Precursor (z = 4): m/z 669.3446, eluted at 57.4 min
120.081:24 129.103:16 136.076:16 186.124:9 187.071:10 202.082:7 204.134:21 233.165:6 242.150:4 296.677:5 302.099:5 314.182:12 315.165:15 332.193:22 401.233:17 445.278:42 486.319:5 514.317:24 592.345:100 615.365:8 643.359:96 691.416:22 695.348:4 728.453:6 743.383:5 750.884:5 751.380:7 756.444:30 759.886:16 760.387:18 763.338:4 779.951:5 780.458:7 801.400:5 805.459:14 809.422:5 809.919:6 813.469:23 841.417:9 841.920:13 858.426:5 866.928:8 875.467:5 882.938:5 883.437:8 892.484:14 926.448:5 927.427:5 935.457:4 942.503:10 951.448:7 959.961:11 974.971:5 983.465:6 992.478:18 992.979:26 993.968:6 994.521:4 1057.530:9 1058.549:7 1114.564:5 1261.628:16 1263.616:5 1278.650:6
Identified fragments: y(5) = 592.345, b(5) = 643.359, y(4) = 445.278, b(6) = 756.444, b(17) 2+ M+1 = 992.979, b(4) = 514.317, imm. F = 120.081, b(7) = 813.469, y(3) = 332.193, y(6) = 691.416, y(2) = 204.134, b(13) 2+ M+1 = 760.387, b(17) 2+ = 992.478, b(3) = 401.233, y(1)-H2O = 129.103, b(11) = 1261.628, imm. Y = 136.076, b(13) 2+ = 759.886, y(3)-NH3 = 315.165, y(7) = 805.459, y(8) = 892.484, b(14) 2+ M+1 = 841.920, y(3)-H2O = 314.182, y(17) 2+ = 959.961, b(8) = 942.503, internal-GE = 187.071, b(9) = 1057.530, y(2)-H2O = 186.124, b(14) 2+ = 841.417, a(5) = 615.365, y(15) 2+ = 866.928, b(15)-NH3 2+ = 883.437, y(17)-NH3 2+ = 951.448, b(13)-NH3 2+ = 751.380, internal-SN = 202.082, y(14) 2+ M+1 = 809.919, a(6) = 728.453, b(17)-H2O 2+ = 983.465, b(10) = 1114.564, internal-GED = 302.099, y(5) 2+ = 296.677, y(15)-NH3 2+ = 858.426, b(13)-H2O 2+ = 750.884, a(4) = 486.319, y(8)-NH3 = 875.467, b(16)-H2O 2+ = 926.448, b(15)-H2O 2+ = 882.938, y(14) 2+ = 809.422, b(16) 2+ = 935.457, internal-LQ = 242.150
Proposed peptides:
1. RMILELGEDGFKEYTSNVFLQGK, probability 0.99
Elemental formula: C120H188N30O37S; Theoretical neutral mass: 2673.3472 Da; Cleavages seen: 18 of 22; Observed mass: 2673.349 Da; Order not shown by the fragments: R1-I3, K12-E13, G22-K23

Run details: The sample comes from Homo sapiens. MS/MS fragmentation: HCD.